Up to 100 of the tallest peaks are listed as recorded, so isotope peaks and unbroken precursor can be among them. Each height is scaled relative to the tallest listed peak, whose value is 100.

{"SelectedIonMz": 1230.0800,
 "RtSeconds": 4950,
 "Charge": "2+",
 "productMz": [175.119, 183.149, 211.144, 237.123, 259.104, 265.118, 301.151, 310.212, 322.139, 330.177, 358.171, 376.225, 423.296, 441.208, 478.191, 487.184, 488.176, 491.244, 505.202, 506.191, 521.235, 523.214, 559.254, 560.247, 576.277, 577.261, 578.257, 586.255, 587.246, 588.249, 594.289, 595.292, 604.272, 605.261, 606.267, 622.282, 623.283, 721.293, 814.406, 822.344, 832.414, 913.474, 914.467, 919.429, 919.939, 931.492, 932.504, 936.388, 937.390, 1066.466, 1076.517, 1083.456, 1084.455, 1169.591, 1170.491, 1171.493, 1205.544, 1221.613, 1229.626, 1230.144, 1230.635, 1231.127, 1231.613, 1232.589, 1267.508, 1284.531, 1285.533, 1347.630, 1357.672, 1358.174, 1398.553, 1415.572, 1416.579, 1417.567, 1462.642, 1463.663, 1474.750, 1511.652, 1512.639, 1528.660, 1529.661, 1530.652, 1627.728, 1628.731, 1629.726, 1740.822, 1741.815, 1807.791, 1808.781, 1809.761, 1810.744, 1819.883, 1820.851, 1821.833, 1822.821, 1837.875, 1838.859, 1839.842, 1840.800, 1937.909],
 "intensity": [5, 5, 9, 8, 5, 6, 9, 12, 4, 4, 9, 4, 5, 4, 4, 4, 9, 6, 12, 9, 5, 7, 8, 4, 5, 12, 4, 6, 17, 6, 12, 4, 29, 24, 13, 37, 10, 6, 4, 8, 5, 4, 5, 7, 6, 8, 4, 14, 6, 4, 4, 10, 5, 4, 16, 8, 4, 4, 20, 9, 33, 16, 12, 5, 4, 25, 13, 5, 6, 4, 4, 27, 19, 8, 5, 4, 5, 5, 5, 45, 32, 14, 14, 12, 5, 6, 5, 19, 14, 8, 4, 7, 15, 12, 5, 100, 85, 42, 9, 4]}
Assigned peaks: {"491.24": "y4", "721.29": "y6", "822.34": "y7", "936.39": "y8", "1083.46": "y9", "1170.49": "y10", "1284.53": "y11", "1415.57": "y12", "1528.66": "y13", "1627.73": "y14", "1740.82": "y15", "1837.88": "y16", "919.43": "y16(2+)", "265.12": "b2", "322.14": "b3", "523.21": "b5", "622.28": "b6", "832.41": "b8", "931.49": "b9", "1267.51": "y11-NH3", "1398.55": "y12-NH3", "1820.85": "y16-NH3", "505.20": "b5-H2O", "506.19": "b5-NH3", "604.27": "b6-H2O", "605.26": "b6-NH3", "814.41": "b8-H2O", "913.47": "b9-H2O", "914.47": "b9-NH3", "237.12": "a2", "594.29": "a6", "183.15": "int. PL-CO", "211.14": "int. PL", "259.10": "int. GSN", "301.15": "int. SNV", "310.21": "int. VPL", "358.17": "int. GSNV", "423.30": "int. PLVL", "478.19": "int. FNTD", "595.29": "a6 iso1", "606.27": "b6-NH3 iso1", "623.28": "b6 iso1", "919.94": "y16(2+) iso1", "932.50": "b9 iso1", "937.39": "y8 iso1", "1084.46": "y9 iso1", "1171.49": "y10 iso1", "1285.53": "y11 iso1", "1416.58": "y12 iso1", "1529.66": "y13 iso1", "1530.65": "y13 iso2", "1628.73": "y14 iso1", "1629.73": "y14 iso2", "1741.82": "y15 iso1"}
Best match: TYGSNVPLVLMNSFNTDDDTQK (90%)
Formula: C105H163N27O39S
Mass error: +5.4 ppm
Matched intensity: 60%
Bond coverage: 15 of 21
Taxon: Nasonia vitripennis

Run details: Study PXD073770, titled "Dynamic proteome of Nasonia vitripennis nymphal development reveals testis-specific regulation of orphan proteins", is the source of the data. The sample was prepared from Nasonia vitripennis. For digestion, trypsin was used. These spectra were measured on Q Exactive HF.